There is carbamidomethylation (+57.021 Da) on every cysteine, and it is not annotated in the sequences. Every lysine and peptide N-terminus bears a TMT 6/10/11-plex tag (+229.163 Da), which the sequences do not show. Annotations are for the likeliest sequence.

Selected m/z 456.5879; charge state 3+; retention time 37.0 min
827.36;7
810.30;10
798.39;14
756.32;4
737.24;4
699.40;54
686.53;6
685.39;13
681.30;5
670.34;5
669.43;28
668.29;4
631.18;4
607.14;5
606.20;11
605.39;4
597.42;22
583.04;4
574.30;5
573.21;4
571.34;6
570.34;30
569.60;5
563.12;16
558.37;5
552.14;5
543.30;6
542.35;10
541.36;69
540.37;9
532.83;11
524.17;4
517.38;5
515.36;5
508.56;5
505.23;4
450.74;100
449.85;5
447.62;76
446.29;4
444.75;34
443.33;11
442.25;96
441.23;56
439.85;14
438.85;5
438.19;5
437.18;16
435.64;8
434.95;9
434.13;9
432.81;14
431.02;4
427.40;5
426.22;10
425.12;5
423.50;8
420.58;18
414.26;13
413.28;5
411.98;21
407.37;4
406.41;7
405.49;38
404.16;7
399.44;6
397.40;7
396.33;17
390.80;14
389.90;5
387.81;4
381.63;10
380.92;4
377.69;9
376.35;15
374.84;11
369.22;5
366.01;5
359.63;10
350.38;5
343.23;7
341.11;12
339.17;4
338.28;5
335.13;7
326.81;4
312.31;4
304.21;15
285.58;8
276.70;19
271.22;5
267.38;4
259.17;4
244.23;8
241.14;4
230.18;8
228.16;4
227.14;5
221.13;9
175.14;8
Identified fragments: 175.14 -> y1, 304.21 -> y2, 441.23 -> y3, 221.13 -> y3^2, 570.34 -> y4, 285.58 -> y4^2, 699.40 -> y5, 827.36 -> y6, 343.23 -> b1, 442.25 -> b2, 541.36 -> b3, 669.43 -> b4, 798.39 -> b5, 532.83 -> b7^2, 597.42 -> b8^2, 390.80 -> b5-18^2, 276.70 -> y6^3 or y4-18^2, 414.26 -> y6^2 or a2, 450.74 -> p-18^3, 443.33 -> b2 iso1, 542.35 -> b3 iso1, 571.34 -> y4 iso1, 670.34 -> b4 iso1
Proposed peptide: LVVQEEHER - confident
Modified residues: only the fixed ones; Precursor error: +0.8 ppm; Matched intensity: 48%; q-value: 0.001; From protein: Ras GTPase-activating-like protein IQGAP1 (IQGAP1, P46940); Residues: 530-538; Protein's organism: Homo sapiens; Observed mass: 1366.742 Da; Order taken from the database: none

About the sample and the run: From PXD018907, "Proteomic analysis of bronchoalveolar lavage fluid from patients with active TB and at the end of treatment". The sample comes from Homo sapiens. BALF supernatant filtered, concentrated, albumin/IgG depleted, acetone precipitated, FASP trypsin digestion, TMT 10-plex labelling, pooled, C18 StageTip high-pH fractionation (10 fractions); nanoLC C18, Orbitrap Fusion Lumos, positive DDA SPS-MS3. The sample: material: bronchoalveolar lavage fluid supernatant; mixed groups: active TB pretreatment and end of treatment in one TMT set; extract: albumin and IgG depleted, C18 StageTip fractionated peptides; fraction: fraction 1. Cleaved with trypsin. Instrument used: Orbitrap Fusion Lumos. Fragmentation used: CID. Fragments were measured at unit resolution, so match them within 0.5 m/z.